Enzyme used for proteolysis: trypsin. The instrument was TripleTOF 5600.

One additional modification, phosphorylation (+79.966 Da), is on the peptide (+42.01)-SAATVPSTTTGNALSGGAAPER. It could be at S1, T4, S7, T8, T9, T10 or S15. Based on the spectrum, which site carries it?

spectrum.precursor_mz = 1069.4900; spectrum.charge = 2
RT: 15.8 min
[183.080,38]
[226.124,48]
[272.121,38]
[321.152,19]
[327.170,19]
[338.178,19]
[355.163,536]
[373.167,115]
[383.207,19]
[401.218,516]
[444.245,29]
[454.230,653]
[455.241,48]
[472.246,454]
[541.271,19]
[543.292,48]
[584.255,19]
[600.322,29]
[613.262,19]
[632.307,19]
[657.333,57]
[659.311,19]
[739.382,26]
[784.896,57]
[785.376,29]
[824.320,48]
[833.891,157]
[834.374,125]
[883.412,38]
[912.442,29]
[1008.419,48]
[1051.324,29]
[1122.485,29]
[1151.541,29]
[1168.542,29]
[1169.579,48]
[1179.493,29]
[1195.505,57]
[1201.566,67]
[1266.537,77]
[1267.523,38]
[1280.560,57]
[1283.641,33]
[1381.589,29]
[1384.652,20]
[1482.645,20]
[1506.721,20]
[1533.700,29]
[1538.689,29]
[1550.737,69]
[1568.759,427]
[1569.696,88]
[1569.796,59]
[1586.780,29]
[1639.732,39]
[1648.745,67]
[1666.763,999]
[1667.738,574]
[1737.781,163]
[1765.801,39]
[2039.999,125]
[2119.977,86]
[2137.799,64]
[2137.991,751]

The modification is located at S15, i.e. (+42.01)-SAATVPSTTTGNALS(+79.97)GGAAPER. Placement on S15 fits y8 at 824.320, y11 at 1122.485 and b13 at 1201.566; placement on T10 does not. The observation of y8 at 824.320, b13 at 1201.566 and y13 at 1280.560 is consistent with S15 and inconsistent with T9. y8 at 824.320, b13 at 1201.566 and y13 at 1280.560 can be explained by S15 but not by T8.

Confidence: confident
Fragment matches:
183.080: b2-H2O
272.121: b3
355.163: b4-H2O
373.167: b4
383.207: y3-H2O
401.218: y3
444.245: a5
454.230: b5-H2O
472.246: b5
541.271: y12-H3PO4^2
543.292: y5
657.333: y7
784.896: y17-H3PO4^2
824.320: y8
833.891: y17^2
883.412: y18^2
1122.485: y11
1179.493: y12
1201.566: b13
1280.560: y13
1283.641: y14-H3PO4
1381.589: y14
1482.645: y15
1538.689: b16
1568.759: b18-H3PO4
1569.696: y16
1648.745: b18-H2O
1666.763: b18
1737.781: b19
1765.801: y18